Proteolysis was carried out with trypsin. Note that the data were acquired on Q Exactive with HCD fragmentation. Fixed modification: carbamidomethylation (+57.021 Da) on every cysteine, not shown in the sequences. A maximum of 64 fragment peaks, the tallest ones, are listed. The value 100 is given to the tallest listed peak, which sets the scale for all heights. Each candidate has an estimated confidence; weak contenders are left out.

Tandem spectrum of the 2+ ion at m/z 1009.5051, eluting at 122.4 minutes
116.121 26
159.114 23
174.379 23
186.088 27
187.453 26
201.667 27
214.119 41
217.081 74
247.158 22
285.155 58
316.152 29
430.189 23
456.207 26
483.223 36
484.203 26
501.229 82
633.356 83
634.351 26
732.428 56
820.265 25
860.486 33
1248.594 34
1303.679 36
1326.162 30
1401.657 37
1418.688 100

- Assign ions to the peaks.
  633.356: y6; 732.428: y7 +V; 860.486: y8 +Q; 1303.679: y12; 1418.688: y13 +D; 217.081: b2 +SE; 316.152: b3 +V; 430.189: b4 +N; 501.229: b5 +A; 483.223: b5-18; 484.203: b5-17; 186.088: int NA; 214.119: int VN; 285.155: int VNA

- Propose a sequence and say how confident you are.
  SEVNAVDDNTLQVGSQTIK
How sure: confident
Not ruled out: n/a

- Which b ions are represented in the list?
  b2, b3, b4 and b5.

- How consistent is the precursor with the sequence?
  The calculated m/z comes out at 1009.5055, for an error of -0.4 ppm.